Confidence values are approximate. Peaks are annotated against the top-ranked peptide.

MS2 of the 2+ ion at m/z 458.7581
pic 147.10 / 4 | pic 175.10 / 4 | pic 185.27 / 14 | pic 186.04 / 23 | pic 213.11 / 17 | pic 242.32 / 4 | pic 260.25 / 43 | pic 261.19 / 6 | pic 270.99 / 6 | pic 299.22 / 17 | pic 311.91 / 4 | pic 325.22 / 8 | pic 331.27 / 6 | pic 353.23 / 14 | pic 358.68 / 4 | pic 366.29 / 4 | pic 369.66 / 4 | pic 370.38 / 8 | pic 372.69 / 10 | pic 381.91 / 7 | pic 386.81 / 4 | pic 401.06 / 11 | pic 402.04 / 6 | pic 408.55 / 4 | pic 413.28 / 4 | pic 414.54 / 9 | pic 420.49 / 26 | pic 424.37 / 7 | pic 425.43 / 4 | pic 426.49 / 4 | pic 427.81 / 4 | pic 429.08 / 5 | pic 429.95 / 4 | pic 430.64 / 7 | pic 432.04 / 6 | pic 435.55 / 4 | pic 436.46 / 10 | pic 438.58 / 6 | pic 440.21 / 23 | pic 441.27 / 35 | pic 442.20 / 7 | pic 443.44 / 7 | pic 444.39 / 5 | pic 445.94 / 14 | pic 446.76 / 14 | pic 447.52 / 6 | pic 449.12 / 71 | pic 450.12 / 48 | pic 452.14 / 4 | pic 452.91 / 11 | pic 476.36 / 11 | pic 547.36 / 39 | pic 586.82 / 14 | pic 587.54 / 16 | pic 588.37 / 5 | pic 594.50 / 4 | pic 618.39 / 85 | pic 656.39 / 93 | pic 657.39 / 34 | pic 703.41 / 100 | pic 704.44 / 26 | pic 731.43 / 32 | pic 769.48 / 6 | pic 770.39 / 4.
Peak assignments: 147.10 y1 | 260.25 y2 | 476.36 y4 | 547.36 y5 | 618.39 y6 | 731.43 y7 | 366.29 y7++ | 186.04 b2 | 299.22 b3 | 370.38 b4 | 441.27 b5 | 242.32 y2-H2O | 353.23 b4-NH3 | 413.28 a5 | 442.20 b5 isotope
Interpretation: ANIAAESLK
Match confidence: high, 98%
Competing matches: -
Cleavages seen: 6 of 8; Neutral mass: 915.502 Da

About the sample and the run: The protease used was trypsin. Low-resolution MS/MS; allow 0.5 m/z on fragment masses.